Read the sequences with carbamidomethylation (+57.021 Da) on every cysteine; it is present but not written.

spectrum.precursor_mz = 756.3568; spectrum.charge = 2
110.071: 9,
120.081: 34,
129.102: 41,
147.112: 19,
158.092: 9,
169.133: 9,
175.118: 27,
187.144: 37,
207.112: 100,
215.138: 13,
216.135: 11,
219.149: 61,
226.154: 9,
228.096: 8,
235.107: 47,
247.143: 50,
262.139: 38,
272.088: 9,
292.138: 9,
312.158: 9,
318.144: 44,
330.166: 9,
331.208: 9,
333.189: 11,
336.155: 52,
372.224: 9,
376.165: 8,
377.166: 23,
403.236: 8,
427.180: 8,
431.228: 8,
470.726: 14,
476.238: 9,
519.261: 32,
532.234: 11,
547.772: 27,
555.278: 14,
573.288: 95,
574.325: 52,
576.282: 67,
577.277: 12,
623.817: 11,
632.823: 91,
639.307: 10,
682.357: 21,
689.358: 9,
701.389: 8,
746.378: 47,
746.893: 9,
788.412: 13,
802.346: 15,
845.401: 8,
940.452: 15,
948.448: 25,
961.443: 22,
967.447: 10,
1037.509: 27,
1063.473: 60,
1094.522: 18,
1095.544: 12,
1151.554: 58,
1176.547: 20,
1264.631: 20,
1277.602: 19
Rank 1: SFTIDCSKPVDDK
Assignment confidence: 0.99
Competing matches: n/a
Molecular formula: C64H102N16O24S; Precursor error: +1.1 ppm; Matched intensity: 49%
Assignments:
110.071: 9 = ?,
120.081: 34 = F immonium,
129.102: 41 = y1-H2O+,
147.112: 19 = y1+,
158.092: 9 = ?,
169.133: 9 = ?,
175.118: 27 = ?,
187.144: 37 = int. TI-CO,
207.112: 100 = a2+,
215.138: 13 = int. TI,
216.135: 11 = int. SK,
219.149: 61 = ?,
226.154: 9 = int. KP,
228.096: 8 = ?,
235.107: 47 = b2+,
247.143: 50 = ?,
262.139: 38 = y2+,
272.088: 9 = ?,
292.138: 9 = ?,
312.158: 9 = int. PVD,
318.144: 44 = b3-H2O+,
330.166: 9 = int. TID,
331.208: 9 = ?,
333.189: 11 = ?,
336.155: 52 = b3+,
372.224: 9 = ?,
376.165: 8 = int. CSK,
377.166: 23 = y3+,
403.236: 8 = ?,
427.180: 8 = int. PVDD,
431.228: 8 = b4-H2O+,
470.726: 14 = ?,
476.238: 9 = y4+,
519.261: 32 = ?,
532.234: 11 = y9++,
547.772: 27 = ?,
555.278: 14 = y5-H2O+,
573.288: 95 = y5+,
574.325: 52 = ?,
576.282: 67 = ?,
577.277: 12 = ?,
623.817: 11 = ?,
632.823: 91 = ?,
639.307: 10 = y11++,
682.357: 21 = ?,
689.358: 9 = ?,
701.389: 8 = y6+,
746.378: 47 = ?,
746.893: 9 = ?,
788.412: 13 = y7+,
802.346: 15 = ?,
845.401: 8 = ?,
940.452: 15 = ?,
948.448: 25 = y8+,
961.443: 22 = ?,
967.447: 10 = ?,
1037.509: 27 = ?,
1063.473: 60 = y9+,
1094.522: 18 = ?,
1095.544: 12 = ?,
1151.554: 58 = ?,
1176.547: 20 = y10+,
1264.631: 20 = ?,
1277.602: 19 = y11+

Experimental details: Sample from Arabidopsis thaliana. Experimental condition: genotype: PRR9:PRR9-GFP transgenic; material: seedlings; treatment: blue light 40 µmol m-2 s-1; time: 5 h blue light from ZT0 (ZT5); medium: MS medium with 3% sucrose; extract: GFP-Trap immunoprecipitation of PRR9-GFP, on-bead trypsin digest. enzyme=trypsin. MS2 spectra: HCD, acquired on Orbitrap Fusion Lumos.